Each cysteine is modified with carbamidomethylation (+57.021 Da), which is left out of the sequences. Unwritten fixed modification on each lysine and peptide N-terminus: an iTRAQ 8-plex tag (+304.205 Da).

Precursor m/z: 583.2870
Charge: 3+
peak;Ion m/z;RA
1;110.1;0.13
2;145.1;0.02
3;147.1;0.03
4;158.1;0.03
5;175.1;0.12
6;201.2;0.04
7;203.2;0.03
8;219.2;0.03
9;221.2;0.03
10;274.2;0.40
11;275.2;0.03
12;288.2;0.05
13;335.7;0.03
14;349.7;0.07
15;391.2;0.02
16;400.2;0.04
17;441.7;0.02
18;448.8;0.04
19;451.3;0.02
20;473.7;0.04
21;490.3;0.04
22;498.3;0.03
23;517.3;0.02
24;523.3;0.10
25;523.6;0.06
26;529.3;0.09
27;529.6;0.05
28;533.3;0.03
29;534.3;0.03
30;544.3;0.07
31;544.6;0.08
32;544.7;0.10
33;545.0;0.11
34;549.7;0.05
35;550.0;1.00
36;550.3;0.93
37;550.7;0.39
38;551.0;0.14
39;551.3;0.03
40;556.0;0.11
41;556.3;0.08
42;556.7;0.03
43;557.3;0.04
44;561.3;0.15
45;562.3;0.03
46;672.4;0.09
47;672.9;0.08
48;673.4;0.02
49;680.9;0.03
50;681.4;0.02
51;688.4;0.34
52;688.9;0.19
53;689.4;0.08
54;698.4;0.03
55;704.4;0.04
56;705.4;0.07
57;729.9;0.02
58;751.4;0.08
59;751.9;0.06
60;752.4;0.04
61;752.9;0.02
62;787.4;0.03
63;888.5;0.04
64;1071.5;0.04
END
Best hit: Y(+79.97)P(+15.99)KDS(+79.97)VVR (confidence 99%)
Modifications: phosphorylation on Y1, oxidation on P2 and phosphorylation on S5
Calculated mass: 1746.8568 Da
Mass error: -10.1 ppm
Matched intensity: 32%
Residues the ladder does not order: Y1-P2, K3-S5
Peak labels:
y1-NH3 158.1
y1 175.1
y2 274.2
y4-NH3 523.3
y6²⁺ 544.7
precursor-H3PO4³⁺ 550.3
b5²⁺ 688.4
b7²⁺ 787.4

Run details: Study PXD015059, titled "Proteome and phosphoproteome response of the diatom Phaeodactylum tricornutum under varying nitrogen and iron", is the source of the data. The sample material stems from Phaeodactylum tricornutum. Conditions of this sample: material: cells; fraction: fraction 1. The data come from LTQ Orbitrap Velos. Fragment masses are of low resolution, good to about 0.5 m/z.